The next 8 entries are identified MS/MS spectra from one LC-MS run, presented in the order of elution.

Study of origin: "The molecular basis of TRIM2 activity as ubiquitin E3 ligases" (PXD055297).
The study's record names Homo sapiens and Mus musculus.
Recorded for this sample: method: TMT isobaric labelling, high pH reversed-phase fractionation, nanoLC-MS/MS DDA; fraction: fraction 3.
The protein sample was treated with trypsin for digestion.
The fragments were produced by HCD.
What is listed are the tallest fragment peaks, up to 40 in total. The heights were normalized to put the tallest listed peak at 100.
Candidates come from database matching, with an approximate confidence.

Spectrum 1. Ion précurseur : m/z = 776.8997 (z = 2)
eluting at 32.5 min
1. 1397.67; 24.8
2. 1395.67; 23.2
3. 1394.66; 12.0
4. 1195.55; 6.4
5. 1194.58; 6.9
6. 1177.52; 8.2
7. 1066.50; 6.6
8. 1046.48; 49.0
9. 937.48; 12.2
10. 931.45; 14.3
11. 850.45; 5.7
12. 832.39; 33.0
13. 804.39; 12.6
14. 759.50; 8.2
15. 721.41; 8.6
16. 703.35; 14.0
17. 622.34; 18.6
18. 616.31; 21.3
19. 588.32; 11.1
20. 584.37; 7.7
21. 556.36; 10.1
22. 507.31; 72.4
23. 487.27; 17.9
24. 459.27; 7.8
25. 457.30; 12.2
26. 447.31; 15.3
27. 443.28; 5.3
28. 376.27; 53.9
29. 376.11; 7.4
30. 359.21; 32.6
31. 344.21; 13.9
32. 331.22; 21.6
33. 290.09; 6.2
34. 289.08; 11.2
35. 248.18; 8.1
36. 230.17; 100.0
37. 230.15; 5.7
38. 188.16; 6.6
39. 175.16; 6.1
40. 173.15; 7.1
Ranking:
1. [TMT6plex]-EQESEVDMK[TMT6plex] | almost certain
Calculated mass: 1551.7856 Da | Mass error: -0.5 ppm | Order taken from the database: none
Annotated peaks: 230.17 tag ion; 507.31 y2; 376.27 y1; 1046.48 b7; 832.39 b5; 359.21 b1; 331.22 a1; 616.31 b3; 622.34 y3; 487.27 b2; 931.45 b6; 703.35 b4; 804.39 a5; 937.48 y6; 588.32 a3; 721.41 y4; 1177.52 b8; 459.27 a2; 1194.58 y8; 850.45 y5

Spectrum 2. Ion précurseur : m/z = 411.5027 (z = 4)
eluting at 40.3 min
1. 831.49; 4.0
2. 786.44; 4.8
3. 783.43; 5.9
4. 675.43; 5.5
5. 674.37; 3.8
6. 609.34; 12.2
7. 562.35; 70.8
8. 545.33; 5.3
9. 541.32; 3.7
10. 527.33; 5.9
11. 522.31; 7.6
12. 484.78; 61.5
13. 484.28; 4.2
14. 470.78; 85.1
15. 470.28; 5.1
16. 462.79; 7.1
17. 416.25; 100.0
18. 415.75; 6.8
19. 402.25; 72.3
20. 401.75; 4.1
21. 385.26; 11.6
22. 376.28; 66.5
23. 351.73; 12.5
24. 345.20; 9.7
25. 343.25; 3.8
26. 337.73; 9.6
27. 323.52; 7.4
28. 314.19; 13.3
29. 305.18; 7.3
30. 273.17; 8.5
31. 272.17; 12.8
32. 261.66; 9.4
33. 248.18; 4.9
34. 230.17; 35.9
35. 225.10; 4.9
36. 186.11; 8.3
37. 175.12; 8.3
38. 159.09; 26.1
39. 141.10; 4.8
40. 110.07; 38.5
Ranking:
1. [TMT6plex]-DK[TMT6plex]EHLWK[TMT6plex] | almost certain
Calculated mass: 1641.9811 Da | Mass error: +0.4 ppm | Order taken from the database: none
Annotated peaks: 416.25 b3²⁺; 562.35 y2; 376.28 y1; 484.78 b4²⁺; 110.07 immonium H; 230.17 tag ion; 159.09 immonium W; 351.73 b2²⁺; 345.20 b1; 273.17 y2-NH3²⁺; 323.52 b4³⁺; 675.43 y3; 545.33 y2-NH3; 831.49 b3; 541.32 b5²⁺

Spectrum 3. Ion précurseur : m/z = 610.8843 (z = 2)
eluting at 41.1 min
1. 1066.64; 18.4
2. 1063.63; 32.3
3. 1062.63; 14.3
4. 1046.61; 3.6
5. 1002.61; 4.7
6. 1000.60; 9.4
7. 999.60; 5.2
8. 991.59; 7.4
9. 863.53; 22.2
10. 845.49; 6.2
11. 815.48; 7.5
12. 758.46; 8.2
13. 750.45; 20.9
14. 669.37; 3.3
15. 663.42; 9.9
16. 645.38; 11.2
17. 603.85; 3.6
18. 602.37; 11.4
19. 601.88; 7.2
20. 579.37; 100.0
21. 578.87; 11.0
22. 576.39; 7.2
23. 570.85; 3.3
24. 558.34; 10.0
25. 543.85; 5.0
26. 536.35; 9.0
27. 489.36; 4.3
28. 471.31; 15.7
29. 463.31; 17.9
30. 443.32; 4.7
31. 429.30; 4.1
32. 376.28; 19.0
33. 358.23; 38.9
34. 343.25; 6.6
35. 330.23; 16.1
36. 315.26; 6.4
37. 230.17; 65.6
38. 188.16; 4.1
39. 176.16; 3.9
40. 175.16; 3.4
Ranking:
1. [TMT6plex]-QLSSLSK[TMT6plex] | almost certain
Calculated mass: 1219.7542 Da | Mass error: -0.1 ppm | Order taken from the database: none
Annotated peaks: 230.17 tag ion; 358.23 b1; 863.53 y6; 750.45 y5; 376.28 y1; 463.31 y2; 330.23 a1; 471.31 b2; 602.37 prec-NH3²⁺; 645.38 b4; 558.34 b3; 663.42 y4; 758.46 b5; 576.39 y3; 601.88 prec-H2O²⁺; 845.49 b6; 443.32 a2

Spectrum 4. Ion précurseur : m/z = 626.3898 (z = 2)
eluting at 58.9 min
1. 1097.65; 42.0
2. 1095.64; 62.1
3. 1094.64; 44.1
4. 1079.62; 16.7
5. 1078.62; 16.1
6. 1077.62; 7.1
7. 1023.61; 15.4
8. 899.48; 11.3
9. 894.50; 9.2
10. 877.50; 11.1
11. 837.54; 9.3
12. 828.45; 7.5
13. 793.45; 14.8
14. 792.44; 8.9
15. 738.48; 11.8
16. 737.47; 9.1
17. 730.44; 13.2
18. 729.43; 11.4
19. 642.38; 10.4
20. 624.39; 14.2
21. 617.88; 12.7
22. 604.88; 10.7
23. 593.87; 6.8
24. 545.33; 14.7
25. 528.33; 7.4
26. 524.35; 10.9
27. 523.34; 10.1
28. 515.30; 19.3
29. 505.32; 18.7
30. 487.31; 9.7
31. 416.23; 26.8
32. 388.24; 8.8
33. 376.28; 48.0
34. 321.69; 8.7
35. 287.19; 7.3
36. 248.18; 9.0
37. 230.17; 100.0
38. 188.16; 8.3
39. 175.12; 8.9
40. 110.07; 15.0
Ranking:
1. [TMT6plex]-GEVLTFK[TMT6plex] | almost certain
Calculated mass: 1250.7640 Da | Mass error: +0.8 ppm | Order taken from the database: none
Annotated peaks: 230.17 tag ion; 376.28 y1; 416.23 b2; 515.30 b3; 624.39 y3; 729.43 b5; 523.34 y2; 487.31 a3; 737.47 y4; 388.24 a2; 287.19 b1

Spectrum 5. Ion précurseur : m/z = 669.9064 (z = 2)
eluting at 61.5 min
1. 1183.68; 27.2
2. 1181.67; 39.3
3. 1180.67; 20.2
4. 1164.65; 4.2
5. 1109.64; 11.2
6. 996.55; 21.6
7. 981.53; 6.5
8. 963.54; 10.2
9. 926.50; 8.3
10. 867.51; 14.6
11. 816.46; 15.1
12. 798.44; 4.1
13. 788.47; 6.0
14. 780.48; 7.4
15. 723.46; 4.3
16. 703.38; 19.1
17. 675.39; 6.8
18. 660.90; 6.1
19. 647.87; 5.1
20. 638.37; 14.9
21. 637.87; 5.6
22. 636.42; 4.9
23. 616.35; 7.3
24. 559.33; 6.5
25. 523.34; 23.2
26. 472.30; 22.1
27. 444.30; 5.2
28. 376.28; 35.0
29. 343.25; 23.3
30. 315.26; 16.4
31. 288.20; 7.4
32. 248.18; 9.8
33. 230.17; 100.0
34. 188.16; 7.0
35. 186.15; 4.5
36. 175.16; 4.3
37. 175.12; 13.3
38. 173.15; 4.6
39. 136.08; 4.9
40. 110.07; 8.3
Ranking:
1. [TMT6plex]-LESGSIFK[TMT6plex] | almost certain
Calculated mass: 1337.7960 Da | Mass error: +1.6 ppm | Order taken from the database: none
Annotated peaks: 230.17 tag ion; 376.28 y1; 343.25 b1; 523.34 y2; 472.30 b2; 996.55 y7; 703.38 b5; 315.26 a1; 816.46 b6; 867.51 y6; 963.54 b7; 780.48 y5; 616.35 b4; 675.39 a5; 559.33 b3; 660.90 prec-H2O²⁺; 788.47 a6; 444.30 a2; 636.42 y3; 723.46 y4

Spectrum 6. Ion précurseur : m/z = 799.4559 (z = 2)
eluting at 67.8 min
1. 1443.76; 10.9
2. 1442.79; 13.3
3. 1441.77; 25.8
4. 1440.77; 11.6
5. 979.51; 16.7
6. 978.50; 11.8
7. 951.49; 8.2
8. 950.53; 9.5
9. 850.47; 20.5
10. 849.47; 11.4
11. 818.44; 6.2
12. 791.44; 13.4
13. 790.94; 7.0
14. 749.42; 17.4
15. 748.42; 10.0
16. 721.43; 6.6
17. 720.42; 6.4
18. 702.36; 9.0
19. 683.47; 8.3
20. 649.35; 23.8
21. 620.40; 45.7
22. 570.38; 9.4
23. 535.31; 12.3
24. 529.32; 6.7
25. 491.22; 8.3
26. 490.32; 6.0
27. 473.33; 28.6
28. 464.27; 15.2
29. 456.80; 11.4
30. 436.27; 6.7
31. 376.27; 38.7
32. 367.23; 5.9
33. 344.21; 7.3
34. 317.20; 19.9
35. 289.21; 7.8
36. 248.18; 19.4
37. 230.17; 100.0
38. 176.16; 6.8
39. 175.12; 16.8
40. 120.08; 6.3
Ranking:
1. [TMT6plex]-SFANVTEPFK[TMT6plex] | almost certain
Calculated mass: 1596.8917 Da | Mass error: +3.4 ppm | Order taken from the database: P8-F9
Annotated peaks: 230.17 tag ion; 620.40 y3; 376.27 y1; 649.35 b4; 317.20 b1; 464.27 b2; 791.44 prec-NH3²⁺ 13C; 535.31 b3; 978.50 b7; 849.47 b6; 748.42 b5; 289.21 a1; 790.94 prec-NH3²⁺; 436.27 a2; 720.42 a5; 120.08 immonium F

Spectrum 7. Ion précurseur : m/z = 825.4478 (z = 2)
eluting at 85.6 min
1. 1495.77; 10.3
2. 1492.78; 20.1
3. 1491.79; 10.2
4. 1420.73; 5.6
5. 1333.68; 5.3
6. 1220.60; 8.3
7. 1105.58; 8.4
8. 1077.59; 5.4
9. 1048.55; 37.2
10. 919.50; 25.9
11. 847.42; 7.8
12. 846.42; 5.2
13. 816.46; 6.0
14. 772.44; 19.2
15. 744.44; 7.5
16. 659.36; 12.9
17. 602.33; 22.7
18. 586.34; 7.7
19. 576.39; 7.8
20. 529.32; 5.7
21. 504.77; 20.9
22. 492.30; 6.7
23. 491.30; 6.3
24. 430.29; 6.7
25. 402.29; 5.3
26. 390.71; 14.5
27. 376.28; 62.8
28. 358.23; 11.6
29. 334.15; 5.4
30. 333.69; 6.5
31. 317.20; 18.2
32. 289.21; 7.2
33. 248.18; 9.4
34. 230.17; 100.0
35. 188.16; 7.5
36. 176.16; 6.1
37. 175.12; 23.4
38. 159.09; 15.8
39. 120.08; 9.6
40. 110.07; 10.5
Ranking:
1. [TMT6plex]-SLGDGIFWIQER | almost certain
Calculated mass: 1648.8776 Da | Mass error: +2.1 ppm | Order taken from the database: G3-D4, I9-E11
Annotated peaks: 230.17 tag ion; 1048.55 y8; 919.50 b7; 175.12 y1; 602.33 b4; 772.44 b6; 317.20 b1; 159.09 immonium W; 659.36 b5; 120.08 immonium F; 1105.58 b8; 1220.60 y10; 744.44 a6; 289.21 a1; 430.29 b2; 1077.59 a8; 402.29 a2; 1333.68 y11

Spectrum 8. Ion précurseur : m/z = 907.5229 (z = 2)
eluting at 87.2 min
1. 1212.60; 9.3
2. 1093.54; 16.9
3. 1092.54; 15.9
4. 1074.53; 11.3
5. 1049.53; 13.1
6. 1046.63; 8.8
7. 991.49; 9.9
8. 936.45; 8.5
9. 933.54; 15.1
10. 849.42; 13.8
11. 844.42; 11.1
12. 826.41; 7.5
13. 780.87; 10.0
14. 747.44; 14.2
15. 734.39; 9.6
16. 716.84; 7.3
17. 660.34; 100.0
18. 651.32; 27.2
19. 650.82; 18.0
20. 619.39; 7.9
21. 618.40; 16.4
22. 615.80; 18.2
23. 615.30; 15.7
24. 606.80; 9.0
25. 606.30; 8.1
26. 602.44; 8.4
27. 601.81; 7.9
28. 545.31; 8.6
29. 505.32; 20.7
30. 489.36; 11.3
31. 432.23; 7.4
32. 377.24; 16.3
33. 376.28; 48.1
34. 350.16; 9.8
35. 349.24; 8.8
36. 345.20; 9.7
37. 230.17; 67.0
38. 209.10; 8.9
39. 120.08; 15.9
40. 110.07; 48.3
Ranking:
1. [TMT6plex]-FLEDDSLYLLK[TMT6plex] | almost certain
Calculated mass: 1813.0279 Da | Mass error: +1.8 ppm | Order taken from the database: L2-D4
Annotated peaks: 230.17 tag ion; 376.28 y1; 377.24 b1; 120.08 immonium F; 849.42 b5; 1049.53 b7; 489.36 y2; 734.39 b4; 1212.60 b8; 349.24 a1; 936.45 b6; 602.44 y3
Likely also present: [TMT6plex]-DSLDPSFTHAMQLLSVEIEK[TMT6plex] (3+, m/z 906.82): 432.23 b2; 505.32 y2; 545.31 b3; 618.40 y3; 660.34 b4; 747.44 y4; 844.42 b6; 933.54 y6; 991.49 b7; 1046.63 y7; 1092.54 b8